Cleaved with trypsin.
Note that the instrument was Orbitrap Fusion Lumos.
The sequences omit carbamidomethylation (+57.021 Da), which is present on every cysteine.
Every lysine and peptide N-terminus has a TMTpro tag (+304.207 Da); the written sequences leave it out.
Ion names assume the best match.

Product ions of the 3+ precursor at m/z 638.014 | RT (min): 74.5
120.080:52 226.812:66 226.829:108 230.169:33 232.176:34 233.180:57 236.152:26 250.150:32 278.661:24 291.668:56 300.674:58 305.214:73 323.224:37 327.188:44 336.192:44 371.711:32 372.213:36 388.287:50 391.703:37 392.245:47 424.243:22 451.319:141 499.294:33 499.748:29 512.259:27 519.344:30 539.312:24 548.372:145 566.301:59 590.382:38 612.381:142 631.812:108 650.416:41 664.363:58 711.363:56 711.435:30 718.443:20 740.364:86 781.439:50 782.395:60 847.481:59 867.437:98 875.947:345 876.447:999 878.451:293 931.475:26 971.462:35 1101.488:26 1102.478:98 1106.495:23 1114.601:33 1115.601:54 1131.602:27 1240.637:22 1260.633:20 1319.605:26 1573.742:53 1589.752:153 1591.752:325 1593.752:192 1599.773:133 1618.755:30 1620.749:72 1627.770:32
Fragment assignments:
120.080 → imm F
305.214 → cleaved tag
392.245 → b1
451.319 → y1
539.312 → b2
566.301 → y8^2
650.416 → y3
781.439 → b4
931.475 → y6
1260.633 → y9
Match: SFLESLGSDQAK and a sodium ion in place of a proton (+21.982 Da), position not fixed by the fragments, probability 0.40; another sequence or form, probability 0.60
Neutral mass: 1911.020 Da